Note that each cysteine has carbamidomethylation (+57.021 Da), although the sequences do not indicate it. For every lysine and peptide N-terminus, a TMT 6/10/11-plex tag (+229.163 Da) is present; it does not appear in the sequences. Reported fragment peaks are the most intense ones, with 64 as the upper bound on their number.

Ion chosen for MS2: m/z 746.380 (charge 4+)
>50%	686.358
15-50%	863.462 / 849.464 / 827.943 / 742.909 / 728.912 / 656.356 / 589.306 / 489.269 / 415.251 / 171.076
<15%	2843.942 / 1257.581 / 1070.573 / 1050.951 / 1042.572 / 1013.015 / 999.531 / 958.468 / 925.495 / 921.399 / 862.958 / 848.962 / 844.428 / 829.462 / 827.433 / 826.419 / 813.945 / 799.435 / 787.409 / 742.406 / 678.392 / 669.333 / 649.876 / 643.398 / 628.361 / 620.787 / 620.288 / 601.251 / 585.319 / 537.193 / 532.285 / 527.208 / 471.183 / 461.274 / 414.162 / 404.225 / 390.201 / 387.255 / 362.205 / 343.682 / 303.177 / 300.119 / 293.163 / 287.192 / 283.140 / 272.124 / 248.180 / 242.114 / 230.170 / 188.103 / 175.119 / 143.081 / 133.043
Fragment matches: no assignments
Possible sequences: no confident match

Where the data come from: The sample was prepared from Homo sapiens. Sample conditions: material: lung tissue; clinical group: never-smoker lung adenocarcinoma without EGFR or ALK alteration; extract: tryptic peptides, high-pH reversed-phase fraction, global proteome; fraction: 3. The digesting enzyme was trypsin. MS2 spectra: HCD, acquired on Q Exactive.